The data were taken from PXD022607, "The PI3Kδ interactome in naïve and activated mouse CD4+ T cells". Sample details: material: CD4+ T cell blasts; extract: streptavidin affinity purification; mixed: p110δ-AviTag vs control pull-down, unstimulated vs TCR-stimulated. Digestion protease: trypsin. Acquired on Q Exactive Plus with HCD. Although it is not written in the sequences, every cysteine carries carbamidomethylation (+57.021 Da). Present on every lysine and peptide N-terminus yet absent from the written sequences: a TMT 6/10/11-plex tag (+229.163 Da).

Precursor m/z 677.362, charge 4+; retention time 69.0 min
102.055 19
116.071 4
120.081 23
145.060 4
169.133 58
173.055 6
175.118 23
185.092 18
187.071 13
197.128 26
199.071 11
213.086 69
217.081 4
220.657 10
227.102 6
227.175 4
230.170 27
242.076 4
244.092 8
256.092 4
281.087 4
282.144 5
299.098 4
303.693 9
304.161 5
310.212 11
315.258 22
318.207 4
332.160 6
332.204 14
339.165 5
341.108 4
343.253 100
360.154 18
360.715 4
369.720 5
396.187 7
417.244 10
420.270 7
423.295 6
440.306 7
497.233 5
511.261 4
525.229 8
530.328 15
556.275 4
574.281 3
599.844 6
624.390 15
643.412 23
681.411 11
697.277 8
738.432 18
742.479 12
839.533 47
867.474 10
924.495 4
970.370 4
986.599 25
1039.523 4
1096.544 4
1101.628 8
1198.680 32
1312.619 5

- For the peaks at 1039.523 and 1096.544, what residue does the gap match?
  The spacing comes out at 57.021. That corresponds to glycine (G), residue mass 57.021.

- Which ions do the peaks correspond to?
    102.06 imm E
  120.08 imm F
  145.06 int SG
  169.13 int PV-CO
  173.06 int GD
  175.12 y1
  185.09 int PS
  187.07 int GE
  197.13 int PV
  199.07 int SE-H2O
  213.09 int PD
  217.08 int SE
  227.10 int EP
  227.18 int LL
  230.17 intact tag
  244.09 int GGE
  282.14 int PPS
  304.16 y2
  310.21 int PVL
  315.26 a1
  339.17 int PPSG
  343.25 b1
  360.15 int PDF
  396.19 int PPSGG
  417.24 y3
  420.27 y7++
  423.30 int PVLL
  440.31 b2
  525.23 int PPSGGE
  530.33 y4
  556.28 int PVPDF
  599.84 y10++
  624.39 b4
  643.41 y5
  681.41 b5
  738.43 b6
  742.48 y6
  839.53 y7
  867.47 b7
  924.50 b8
  986.60 y8
  1039.52 b9
  1096.54 b10
  1101.63 y9
  1198.68 y10
  1312.62 b12

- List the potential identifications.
  IPPSGGEGDGSEPVPDFPVLLLER
Est. probability: 90%

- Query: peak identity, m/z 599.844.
  You are looking at y10++ at m/z 599.844, which corresponds to the last 10 residues (PDFPVLLLER), charge 2+.